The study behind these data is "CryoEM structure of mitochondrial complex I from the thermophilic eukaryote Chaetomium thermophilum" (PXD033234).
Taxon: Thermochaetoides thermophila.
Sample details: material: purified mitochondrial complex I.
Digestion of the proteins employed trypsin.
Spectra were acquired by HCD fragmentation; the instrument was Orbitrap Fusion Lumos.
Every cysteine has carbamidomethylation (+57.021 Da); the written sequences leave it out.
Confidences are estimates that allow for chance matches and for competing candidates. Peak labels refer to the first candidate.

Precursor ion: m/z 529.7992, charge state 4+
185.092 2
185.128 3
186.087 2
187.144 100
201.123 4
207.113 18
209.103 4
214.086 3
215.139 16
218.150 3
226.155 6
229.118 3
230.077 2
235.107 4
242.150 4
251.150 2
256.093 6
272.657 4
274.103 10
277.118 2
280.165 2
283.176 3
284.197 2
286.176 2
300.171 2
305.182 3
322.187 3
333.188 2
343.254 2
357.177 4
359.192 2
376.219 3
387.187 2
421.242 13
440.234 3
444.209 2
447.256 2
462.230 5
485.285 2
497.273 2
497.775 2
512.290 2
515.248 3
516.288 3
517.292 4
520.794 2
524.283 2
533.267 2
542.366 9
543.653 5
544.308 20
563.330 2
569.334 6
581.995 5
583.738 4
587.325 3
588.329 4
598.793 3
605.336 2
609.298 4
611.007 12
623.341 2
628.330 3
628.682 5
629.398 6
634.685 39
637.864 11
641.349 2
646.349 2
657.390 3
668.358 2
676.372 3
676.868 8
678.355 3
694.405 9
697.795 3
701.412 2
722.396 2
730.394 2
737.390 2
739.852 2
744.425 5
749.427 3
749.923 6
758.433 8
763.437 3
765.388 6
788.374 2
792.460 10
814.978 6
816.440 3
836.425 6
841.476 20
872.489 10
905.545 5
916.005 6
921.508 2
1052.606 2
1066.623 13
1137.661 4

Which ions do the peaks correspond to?
- y2, 218.150
- y3, 305.182
- y4, 376.219
- y5, 447.256
- y6, 544.308
- y6^2, 272.657
- y7, 657.390
- y8, 744.425
- y9, 841.476
- y9^2, 421.242
- y10^2, 485.285
- y11, 1066.623
- y12, 1137.661
- y12^2, 569.334
- y13^2, 637.864
- y14^2, 694.405
- y15^2, 758.433
- y16^2, 814.978
- y16^3, 543.653
- y17^2, 872.489
- y17^3, 581.995
- y18^2, 916.005
- y18^3, 611.007
- y19^3, 634.685
- b2, 215.139
- b3, 286.176
- b14^2, 730.394
- y2-NH3, 201.123
- y4-NH3, 359.192
- y15-H2O^2, 749.427
- y15-NH3^2, 749.923
- a2, 187.144
- internal PS, 185.092
- internal IA, 185.128
- internal HA, 209.103
- internal PK, 226.155
- internal DL, 229.118
- internal LQ, 242.150
- internal LH, 251.150
- internal ASD-H2O, 256.093
- internal ASD, 274.103
- internal LHA, 322.187
- internal DLQ, 357.177
- internal IASD, 387.187
- internal SDLQ, 444.209

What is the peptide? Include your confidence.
{"TIASDLQLHAPKPSLPAASAK": "99%"}
Likely also present: AYANNFLYSPGKLK, charge 3, m/z 529.28; its peaks: b2 235.107, y5 542.366, y6 629.398, y7 792.460, y8 905.545, y9 1052.606